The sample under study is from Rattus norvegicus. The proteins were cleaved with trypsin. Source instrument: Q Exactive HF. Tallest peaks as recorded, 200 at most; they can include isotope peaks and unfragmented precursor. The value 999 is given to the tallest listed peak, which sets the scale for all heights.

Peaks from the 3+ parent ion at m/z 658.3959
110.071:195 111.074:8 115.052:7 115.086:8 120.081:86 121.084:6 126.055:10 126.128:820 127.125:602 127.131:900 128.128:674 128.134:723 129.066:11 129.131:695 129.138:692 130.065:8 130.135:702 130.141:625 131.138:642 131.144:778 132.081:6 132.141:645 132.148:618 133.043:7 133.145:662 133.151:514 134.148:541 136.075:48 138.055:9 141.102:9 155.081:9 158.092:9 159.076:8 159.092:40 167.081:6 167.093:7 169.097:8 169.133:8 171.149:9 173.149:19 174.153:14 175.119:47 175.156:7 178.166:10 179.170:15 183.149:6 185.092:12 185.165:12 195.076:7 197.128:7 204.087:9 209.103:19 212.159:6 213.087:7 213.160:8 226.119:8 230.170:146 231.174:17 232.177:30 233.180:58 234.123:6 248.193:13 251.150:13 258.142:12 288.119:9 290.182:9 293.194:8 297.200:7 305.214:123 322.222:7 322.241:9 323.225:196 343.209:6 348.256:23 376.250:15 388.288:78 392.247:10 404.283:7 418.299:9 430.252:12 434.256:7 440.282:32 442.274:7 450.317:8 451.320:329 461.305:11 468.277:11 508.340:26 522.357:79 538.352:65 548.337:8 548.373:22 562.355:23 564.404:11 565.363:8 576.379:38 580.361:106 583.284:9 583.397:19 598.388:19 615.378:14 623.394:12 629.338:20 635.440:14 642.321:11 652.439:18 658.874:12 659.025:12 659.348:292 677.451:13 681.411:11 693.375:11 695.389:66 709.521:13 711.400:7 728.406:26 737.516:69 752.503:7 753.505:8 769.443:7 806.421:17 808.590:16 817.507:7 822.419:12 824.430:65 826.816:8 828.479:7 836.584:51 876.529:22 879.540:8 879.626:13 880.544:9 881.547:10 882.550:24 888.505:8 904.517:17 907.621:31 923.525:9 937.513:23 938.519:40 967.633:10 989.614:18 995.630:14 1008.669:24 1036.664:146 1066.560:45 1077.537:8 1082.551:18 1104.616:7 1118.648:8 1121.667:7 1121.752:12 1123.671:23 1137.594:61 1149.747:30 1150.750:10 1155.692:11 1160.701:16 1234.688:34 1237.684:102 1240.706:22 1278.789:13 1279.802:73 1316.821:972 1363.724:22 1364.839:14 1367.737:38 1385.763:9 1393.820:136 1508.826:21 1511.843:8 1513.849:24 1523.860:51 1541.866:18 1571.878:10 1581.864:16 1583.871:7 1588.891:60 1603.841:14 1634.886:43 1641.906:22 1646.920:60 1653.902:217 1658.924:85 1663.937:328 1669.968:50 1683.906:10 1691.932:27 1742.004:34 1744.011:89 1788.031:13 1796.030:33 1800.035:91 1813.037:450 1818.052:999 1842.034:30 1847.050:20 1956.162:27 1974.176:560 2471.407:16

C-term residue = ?
Residue: lysine (K).

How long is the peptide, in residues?
Residues: 9.

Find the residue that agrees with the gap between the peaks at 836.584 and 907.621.
The gap comes to 71.037. The residue that fits is alanine (A), residue mass 71.037.

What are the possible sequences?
{"(+304.21)-K(+304.21)VAELEDEK(+304.21)": 0.99}

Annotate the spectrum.
451.320 y1 | 580.361 y2 | 695.389 y3 | 824.430 y4 | 937.513 y5 | 1066.560 y6 | 1137.594 y7 | 737.516 b1 | 836.584 b2 | 907.621 b3 | 1036.664 b4 | 1149.747 b5 | 1278.789 b6 | 1393.820 b7 | 562.355 y2-H2O | 806.421 y4-H2O | 709.521 a1 | 808.590 a2 | 879.626 a3 | 1008.669 a4 | 1121.752 a5 | 305.214 tag ion | 126.128 reporter ion | 127.125 reporter ion | 127.131 reporter ion | 128.128 reporter ion | 128.134 reporter ion | 129.131 reporter ion | 129.138 reporter ion | 130.135 reporter ion | 130.141 reporter ion | 131.138 reporter ion | 131.144 reporter ion | 132.141 reporter ion | 132.148 reporter ion | 133.145 reporter ion | 133.151 reporter ion | 134.148 reporter ion | 1150.750 b5 isotope